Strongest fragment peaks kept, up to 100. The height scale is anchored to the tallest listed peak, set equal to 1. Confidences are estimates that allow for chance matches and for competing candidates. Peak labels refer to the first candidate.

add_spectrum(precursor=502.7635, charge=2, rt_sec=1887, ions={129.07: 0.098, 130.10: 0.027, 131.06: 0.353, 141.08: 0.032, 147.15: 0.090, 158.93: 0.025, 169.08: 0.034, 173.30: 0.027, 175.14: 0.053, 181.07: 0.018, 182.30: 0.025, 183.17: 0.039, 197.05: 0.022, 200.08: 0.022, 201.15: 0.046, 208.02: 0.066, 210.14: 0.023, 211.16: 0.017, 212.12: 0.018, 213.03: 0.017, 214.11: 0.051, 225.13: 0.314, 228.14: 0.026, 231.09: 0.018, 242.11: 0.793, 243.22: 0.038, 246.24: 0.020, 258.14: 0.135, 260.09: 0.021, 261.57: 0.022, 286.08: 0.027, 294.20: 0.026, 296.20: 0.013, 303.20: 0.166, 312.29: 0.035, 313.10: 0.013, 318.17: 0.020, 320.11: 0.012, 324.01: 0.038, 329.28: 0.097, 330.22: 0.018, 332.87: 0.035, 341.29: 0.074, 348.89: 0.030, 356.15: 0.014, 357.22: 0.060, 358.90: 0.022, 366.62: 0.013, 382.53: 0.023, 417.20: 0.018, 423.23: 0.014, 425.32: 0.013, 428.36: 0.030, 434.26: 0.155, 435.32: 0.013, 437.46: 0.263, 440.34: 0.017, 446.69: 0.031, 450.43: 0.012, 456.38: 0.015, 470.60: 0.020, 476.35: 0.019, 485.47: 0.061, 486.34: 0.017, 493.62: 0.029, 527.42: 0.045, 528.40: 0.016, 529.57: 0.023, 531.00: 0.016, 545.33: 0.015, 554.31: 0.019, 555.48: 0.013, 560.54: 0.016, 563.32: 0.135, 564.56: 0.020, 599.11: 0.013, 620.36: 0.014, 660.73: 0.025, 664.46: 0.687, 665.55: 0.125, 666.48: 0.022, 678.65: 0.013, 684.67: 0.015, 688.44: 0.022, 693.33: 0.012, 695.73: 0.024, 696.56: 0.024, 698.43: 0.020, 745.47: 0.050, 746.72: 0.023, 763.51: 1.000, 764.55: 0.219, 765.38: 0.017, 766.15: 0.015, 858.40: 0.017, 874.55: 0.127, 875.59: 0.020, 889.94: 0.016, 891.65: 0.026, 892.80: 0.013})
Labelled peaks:
- y1, 175.14
- y2, 303.20
- y3, 434.26
- y4, 563.32
- y5, 664.46
- y6, 763.51
- b2, 242.11
- b3, 341.29
- y6-18, 745.47
- y7-17, 874.55
- y7-18^2, 437.46
- b2-17, 225.13
- a2, 214.11
- y3 M+1, 435.32
- y5 M+1, 665.55
- y6 M+1, 764.55
- y7-17 M+1, 875.59
Candidate peptides:
1. LQVTEMQR (confidence 99%)
Precursor error: +0.4 ppm; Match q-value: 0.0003; Residues whose order the peaks leave open: L1-Q2

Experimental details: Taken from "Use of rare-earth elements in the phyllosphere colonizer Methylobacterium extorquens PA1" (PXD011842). Sample from Methylorubrum extorquens PA1. Sample conditions: strain: PA1; material: bacterial cells. The proteins had been digested by trypsin. MS2 spectra: HCD, acquired on Orbitrap Fusion. MS2 resolution: low (0.5 m/z tolerance).